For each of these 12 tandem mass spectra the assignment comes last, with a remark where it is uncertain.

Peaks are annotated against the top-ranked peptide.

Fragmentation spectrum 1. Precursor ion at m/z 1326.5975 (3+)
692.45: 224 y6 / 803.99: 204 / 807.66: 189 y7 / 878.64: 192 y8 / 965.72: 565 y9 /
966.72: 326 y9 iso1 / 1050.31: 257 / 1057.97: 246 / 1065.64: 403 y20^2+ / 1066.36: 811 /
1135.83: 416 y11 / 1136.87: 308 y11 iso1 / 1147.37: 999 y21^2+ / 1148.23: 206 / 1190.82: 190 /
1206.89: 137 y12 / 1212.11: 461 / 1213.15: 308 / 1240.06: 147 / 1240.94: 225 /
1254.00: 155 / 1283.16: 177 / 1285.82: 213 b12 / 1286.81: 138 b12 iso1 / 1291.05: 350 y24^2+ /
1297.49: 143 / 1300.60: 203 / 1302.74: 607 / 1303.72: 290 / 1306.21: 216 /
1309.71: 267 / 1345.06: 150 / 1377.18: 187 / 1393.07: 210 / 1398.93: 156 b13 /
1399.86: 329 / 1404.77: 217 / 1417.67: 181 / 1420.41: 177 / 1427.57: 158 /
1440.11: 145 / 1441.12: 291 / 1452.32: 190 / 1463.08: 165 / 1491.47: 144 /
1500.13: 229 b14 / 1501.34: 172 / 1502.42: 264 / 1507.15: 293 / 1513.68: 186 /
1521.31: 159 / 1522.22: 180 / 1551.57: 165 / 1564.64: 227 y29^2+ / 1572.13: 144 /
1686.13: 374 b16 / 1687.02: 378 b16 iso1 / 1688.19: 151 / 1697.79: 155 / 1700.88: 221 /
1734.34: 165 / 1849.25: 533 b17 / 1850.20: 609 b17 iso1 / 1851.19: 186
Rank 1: YLGPFSGESPSYLTGEYPGDYGW(+31.99)DTAGLSADPETFAK [doubtful, 35%]

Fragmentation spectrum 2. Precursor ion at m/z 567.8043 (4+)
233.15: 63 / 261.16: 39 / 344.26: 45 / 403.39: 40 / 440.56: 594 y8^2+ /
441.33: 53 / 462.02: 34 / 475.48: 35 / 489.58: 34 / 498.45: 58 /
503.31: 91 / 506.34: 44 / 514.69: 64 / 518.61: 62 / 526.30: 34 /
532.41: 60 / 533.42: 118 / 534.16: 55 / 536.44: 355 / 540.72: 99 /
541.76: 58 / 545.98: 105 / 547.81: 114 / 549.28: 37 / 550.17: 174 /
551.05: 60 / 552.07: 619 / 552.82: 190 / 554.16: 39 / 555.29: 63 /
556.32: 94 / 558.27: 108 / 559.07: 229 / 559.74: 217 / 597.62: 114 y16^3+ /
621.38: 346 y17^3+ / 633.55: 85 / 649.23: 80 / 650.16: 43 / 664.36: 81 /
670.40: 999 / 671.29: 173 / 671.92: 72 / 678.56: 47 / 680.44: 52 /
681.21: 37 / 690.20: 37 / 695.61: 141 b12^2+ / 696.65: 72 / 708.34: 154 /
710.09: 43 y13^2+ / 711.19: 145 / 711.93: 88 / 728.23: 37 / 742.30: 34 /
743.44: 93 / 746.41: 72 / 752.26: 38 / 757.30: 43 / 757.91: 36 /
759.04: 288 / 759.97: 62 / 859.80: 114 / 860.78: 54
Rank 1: MIM(+31.99)ATNRPDVLDPALLRPGR [tentative, 45%]; else M(+31.99)IMATNRPDVLDPALLRPGR [tentative, 40%]

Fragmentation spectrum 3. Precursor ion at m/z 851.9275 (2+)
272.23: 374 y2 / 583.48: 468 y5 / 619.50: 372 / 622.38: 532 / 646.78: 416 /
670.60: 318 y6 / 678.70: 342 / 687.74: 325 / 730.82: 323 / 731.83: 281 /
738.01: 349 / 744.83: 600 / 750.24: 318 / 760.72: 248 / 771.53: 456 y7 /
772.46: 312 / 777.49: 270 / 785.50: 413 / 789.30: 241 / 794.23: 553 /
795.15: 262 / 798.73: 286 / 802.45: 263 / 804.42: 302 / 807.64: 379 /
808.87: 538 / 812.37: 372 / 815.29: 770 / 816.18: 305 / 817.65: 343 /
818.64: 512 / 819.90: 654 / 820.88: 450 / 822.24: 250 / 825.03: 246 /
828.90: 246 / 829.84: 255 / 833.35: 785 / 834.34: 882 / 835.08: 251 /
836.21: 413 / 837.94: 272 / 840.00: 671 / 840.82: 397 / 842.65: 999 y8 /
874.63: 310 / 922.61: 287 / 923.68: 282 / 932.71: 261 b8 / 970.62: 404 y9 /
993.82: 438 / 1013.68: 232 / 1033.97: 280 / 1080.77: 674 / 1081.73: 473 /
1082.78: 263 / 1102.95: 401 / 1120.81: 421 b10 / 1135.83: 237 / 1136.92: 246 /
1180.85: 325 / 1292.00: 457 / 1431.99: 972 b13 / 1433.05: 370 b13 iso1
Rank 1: PLYLDMQATSPVDPR [leaning, 80%]

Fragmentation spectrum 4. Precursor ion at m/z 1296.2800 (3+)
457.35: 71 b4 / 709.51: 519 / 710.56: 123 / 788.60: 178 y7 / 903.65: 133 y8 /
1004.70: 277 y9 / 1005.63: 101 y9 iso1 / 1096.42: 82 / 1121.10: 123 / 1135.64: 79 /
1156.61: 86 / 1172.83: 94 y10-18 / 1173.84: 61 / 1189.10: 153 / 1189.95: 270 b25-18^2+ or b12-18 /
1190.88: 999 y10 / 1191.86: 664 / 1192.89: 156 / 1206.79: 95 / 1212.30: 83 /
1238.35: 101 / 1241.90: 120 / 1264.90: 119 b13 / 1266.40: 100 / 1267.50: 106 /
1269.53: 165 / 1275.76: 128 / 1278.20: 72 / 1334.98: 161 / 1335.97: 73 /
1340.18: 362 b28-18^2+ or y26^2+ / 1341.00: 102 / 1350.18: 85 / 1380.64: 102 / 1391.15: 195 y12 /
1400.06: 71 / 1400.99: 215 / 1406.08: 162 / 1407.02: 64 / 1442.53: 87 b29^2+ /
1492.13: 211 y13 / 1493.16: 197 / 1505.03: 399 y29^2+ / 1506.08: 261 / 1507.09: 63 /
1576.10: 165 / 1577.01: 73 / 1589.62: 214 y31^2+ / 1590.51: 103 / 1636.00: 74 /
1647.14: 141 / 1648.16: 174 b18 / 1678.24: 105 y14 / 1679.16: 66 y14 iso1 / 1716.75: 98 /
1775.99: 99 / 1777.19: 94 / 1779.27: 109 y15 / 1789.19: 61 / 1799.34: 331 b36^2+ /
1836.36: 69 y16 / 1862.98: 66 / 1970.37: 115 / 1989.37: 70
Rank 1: M(+15.99)TPQ(-17.03)PGVPAEEAGAAVAAESSTGTWTTVWTDGLTNLDR [leaning, 65%]

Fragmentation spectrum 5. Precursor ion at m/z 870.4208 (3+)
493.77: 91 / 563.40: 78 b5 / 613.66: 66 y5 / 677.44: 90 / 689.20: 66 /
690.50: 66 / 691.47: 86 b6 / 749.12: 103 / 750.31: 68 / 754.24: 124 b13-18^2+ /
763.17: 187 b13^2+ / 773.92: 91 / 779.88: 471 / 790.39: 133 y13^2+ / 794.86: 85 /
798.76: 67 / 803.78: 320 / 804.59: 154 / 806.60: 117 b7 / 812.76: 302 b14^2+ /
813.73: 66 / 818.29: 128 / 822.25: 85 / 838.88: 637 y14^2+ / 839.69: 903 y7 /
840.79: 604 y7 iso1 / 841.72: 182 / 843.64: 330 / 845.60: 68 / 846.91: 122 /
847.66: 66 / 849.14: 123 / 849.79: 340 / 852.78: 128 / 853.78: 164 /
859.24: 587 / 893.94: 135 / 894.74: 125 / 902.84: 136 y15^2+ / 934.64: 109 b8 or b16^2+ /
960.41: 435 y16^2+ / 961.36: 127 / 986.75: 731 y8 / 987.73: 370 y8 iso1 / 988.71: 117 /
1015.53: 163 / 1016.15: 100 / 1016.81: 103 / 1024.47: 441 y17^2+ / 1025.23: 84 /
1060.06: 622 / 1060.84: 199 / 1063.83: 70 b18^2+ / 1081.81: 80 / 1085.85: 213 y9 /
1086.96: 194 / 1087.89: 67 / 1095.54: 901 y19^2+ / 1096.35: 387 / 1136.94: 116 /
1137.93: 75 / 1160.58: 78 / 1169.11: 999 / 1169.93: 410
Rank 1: AW(+31.99)MAAQDQPHENLVFPEEVLPR [leaning, 80%]; else AWM(+31.99)AAQDQPHENLVFPEEVLPR [doubtful, 10%]

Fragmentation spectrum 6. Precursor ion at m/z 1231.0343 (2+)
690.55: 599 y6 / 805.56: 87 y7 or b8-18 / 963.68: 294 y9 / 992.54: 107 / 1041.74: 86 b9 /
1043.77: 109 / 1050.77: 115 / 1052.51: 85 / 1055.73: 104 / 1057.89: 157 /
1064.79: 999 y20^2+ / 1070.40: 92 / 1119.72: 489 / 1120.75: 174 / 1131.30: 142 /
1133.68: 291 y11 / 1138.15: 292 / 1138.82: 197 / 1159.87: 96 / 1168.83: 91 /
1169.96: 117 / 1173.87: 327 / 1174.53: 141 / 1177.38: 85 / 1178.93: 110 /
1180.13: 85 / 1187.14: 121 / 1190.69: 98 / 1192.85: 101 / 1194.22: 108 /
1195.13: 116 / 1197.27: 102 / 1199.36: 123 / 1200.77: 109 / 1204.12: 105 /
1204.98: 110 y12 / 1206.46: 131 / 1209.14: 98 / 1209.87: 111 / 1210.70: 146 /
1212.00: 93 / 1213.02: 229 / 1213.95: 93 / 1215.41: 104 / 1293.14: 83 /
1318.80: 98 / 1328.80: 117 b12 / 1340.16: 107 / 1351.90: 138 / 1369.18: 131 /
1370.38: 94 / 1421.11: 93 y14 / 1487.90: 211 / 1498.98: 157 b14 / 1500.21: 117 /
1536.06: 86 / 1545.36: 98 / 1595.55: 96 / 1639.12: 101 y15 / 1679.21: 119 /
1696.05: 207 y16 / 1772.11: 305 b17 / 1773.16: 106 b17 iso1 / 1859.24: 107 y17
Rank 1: GEFPGDYGW(+31.99)DTAGLSADPEAFAR [fairly confident, 85%]
Calculated mass: 2460.0506 Da
Error: +1.4 ppm
Share of listed intensity explained: 36%
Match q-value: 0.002

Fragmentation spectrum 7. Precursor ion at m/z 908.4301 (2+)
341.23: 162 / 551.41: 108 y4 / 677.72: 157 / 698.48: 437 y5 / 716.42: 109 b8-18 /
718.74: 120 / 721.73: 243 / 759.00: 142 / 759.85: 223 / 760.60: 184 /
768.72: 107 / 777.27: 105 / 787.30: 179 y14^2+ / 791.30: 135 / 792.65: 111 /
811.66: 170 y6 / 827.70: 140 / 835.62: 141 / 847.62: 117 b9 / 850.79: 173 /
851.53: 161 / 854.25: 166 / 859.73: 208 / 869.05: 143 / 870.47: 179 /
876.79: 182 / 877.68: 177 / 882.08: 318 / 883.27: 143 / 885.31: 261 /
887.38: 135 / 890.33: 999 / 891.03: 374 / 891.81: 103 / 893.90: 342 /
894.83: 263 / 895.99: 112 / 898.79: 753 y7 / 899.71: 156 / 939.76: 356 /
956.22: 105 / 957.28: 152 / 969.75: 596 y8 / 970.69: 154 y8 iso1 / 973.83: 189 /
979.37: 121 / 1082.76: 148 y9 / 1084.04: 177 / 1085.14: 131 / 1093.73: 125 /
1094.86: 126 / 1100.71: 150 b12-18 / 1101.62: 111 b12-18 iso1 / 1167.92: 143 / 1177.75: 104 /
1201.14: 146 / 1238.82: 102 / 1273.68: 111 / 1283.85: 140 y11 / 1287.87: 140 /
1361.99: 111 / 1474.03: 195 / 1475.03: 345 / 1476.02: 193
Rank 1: GGETSTNSIASIFAW(+31.99)SR [fairly confident, 85%]
Calculated mass: 1814.8435 Da
Error: +1.2 ppm
Share of listed intensity explained: 25%
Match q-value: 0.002

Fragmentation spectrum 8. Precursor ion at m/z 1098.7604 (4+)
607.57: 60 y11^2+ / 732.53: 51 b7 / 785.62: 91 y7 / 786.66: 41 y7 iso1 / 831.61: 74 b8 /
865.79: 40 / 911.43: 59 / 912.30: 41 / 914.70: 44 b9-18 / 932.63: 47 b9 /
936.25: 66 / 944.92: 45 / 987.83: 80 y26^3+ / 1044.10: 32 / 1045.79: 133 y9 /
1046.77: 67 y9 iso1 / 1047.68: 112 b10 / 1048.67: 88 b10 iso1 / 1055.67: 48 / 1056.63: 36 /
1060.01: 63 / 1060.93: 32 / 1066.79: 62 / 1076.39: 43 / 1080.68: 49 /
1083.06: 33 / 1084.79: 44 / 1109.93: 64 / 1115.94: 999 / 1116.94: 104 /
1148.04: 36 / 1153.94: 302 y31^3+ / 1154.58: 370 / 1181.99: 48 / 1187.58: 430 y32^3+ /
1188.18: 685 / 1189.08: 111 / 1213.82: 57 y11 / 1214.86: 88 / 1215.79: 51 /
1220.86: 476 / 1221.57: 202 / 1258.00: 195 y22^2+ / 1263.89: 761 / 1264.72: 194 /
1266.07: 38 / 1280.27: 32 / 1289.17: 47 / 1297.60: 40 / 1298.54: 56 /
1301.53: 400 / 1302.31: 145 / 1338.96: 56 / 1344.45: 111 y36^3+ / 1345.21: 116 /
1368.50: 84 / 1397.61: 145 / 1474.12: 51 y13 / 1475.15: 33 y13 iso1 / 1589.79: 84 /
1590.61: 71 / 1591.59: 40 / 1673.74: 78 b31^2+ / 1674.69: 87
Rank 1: AMSAEIEVTDGPNDEGEMFTRPGRPNDFLPAPYPNEQAAR with an M+2 precursor [tentative, 40%]; else AMSAEIEVTDGPNDEGEMFTRPGRPN(+0.98)DFLPAPYPNEQAAR with an M+1 precursor [doubtful, 20%]; else AMSAEIEVTDGPN(+0.98)DEGEMFTRPGRPNDFLPAPYPNEQAAR with an M+1 precursor [doubtful, 20%]

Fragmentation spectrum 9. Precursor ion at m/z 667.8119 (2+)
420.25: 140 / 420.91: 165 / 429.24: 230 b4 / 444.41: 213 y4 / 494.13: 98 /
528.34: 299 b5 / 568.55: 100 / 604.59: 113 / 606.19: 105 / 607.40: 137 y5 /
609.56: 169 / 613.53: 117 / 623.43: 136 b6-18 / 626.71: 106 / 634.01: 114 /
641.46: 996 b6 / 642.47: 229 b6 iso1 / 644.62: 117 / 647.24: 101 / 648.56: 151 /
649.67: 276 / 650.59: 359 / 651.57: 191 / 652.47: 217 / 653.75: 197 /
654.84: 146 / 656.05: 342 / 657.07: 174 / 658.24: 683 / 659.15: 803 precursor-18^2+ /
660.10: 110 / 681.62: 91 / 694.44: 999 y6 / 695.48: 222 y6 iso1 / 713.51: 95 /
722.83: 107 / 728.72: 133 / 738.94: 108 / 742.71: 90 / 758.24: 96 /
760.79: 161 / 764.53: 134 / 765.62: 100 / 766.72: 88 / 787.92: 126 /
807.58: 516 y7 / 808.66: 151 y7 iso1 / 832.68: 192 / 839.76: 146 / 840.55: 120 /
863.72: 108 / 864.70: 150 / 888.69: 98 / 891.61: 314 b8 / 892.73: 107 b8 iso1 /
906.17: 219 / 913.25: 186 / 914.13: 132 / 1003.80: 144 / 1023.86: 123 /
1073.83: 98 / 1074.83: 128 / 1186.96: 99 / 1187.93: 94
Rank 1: DSEPVLSM(+31.99)TPLN [fairly confident, 90%]
Calculated mass: 1333.6071 Da
Error: +1.6 ppm
Share of listed intensity explained: 41%
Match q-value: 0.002

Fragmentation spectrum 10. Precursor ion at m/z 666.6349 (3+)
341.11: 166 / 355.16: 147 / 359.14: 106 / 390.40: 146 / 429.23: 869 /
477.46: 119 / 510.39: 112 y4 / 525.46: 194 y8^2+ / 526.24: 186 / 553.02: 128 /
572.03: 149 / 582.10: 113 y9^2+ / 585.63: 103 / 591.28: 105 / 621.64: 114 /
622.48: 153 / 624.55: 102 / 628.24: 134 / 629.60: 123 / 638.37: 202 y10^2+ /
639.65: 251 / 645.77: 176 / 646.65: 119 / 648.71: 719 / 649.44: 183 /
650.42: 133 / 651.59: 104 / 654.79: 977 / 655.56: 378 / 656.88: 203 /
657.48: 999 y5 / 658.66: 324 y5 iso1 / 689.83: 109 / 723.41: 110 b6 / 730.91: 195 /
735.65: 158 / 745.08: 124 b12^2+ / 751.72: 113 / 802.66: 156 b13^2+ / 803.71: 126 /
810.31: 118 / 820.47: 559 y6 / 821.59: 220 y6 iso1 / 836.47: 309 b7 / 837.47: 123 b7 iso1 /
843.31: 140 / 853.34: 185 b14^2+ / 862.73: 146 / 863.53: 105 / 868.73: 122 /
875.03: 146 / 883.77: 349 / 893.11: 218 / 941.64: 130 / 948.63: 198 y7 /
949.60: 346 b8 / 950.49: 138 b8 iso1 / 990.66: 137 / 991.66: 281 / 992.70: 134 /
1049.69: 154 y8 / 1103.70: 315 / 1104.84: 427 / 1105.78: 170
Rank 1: DVMDM(+31.99)VLLTQYFDTM(+15.99)K [tentative, 50%]; else DVM(+31.99)DMVLLTQYFDTM(+15.99)K [doubtful, 35%]

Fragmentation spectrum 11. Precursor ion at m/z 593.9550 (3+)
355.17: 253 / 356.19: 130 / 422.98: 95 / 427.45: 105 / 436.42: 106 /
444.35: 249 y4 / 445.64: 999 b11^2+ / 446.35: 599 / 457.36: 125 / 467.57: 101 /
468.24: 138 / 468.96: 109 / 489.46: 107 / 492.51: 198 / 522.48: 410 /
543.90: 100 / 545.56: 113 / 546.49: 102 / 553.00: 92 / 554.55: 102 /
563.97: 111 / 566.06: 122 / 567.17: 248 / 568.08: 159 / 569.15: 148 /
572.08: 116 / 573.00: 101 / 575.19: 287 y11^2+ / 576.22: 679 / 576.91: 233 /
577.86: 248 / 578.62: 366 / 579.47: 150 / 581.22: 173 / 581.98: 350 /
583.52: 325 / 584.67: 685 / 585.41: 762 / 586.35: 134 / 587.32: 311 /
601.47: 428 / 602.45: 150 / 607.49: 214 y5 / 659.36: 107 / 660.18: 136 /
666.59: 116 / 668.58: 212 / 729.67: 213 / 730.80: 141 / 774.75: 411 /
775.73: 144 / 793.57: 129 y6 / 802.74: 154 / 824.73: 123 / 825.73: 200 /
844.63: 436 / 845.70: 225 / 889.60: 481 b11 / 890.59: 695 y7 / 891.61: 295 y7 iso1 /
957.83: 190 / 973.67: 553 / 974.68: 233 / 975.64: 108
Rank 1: TGKASSVGGGSPWYGPDR with an M+1 precursor [tentative, 60%]

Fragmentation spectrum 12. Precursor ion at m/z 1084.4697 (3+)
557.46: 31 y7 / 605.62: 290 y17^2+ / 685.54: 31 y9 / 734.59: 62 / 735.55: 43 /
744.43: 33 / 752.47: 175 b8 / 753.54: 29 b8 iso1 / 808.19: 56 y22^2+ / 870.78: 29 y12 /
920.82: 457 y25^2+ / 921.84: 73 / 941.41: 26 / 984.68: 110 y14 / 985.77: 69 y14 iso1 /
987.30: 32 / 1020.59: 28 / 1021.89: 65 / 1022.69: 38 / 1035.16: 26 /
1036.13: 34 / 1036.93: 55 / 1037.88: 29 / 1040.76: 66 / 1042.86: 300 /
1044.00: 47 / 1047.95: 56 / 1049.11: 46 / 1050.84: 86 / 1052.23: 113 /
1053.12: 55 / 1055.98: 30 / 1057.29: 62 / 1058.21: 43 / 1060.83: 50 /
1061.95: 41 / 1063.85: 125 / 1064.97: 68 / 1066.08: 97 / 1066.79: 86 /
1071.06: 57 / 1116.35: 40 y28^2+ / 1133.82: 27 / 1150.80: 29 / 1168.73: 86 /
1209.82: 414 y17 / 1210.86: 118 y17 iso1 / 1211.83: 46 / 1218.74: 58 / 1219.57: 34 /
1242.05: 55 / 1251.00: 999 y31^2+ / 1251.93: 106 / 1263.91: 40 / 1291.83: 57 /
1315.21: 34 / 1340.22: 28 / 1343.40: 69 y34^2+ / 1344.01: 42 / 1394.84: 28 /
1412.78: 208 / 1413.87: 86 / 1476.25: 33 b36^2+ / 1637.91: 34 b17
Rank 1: M(+15.99)YQGAGGAPGDM(+31.99)PMPGAGAGGYPGAGGGGAGAGAGAGPK [doubtful, 20%]; else M(+15.99)YQGAGGAPGDMPM(+31.99)PGAGAGGYPGAGGGGAGAGAGAGPK [doubtful, 10%]

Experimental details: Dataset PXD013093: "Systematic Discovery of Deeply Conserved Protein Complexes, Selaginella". Taxonomy: Selaginella moellendorffii. Digestion protease: trypsin. Spectra were acquired on Orbitrap Fusion Lumos. Fragment m/z values are accurate only to about 0.5.